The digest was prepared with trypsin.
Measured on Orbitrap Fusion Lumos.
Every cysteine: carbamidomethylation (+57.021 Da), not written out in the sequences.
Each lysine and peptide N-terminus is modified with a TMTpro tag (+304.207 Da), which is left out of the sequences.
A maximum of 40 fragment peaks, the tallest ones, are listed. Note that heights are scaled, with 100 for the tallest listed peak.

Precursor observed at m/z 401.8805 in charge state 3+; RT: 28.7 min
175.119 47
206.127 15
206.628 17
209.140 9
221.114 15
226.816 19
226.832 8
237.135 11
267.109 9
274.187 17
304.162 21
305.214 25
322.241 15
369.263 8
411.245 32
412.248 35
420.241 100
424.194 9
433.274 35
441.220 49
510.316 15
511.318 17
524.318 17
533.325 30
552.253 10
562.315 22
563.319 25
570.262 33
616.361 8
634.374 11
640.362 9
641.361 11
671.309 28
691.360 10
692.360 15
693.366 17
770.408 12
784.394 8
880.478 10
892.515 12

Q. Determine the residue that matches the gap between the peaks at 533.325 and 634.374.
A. The peaks are 101.049 apart, matching threonine (T) with residue mass 101.048.

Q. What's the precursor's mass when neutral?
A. First m/z − 1.00728, then × 3: 1202.620 Da.

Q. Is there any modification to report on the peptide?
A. Yes, modified as follows: deamidation on Q6.

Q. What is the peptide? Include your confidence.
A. DLTEHQ(deam)R [very high, 99%]

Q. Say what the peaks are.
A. 420.241 -> b1+ | 441.220 -> y3+ | 175.119 -> y1+ | 570.262 -> y4+ | 533.325 -> b2+ | 671.309 -> y5+ | 305.214 -> tag ion | 304.162 -> y2+ | 221.114 -> y3++ | 634.374 -> b3+ | 552.253 -> y4-H2O+ | 424.194 -> y3-NH3+ | 267.109 -> int(EH) | 784.394 -> y6+ | 616.361 -> b3-H2O+

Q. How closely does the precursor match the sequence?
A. Error -1.6 ppm vs. calculated m/z 401.8811.

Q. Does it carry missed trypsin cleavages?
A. No.

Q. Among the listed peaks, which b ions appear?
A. b1, b2 and b3.

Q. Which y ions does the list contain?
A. y1, y2, y3, y4, y5 and y6.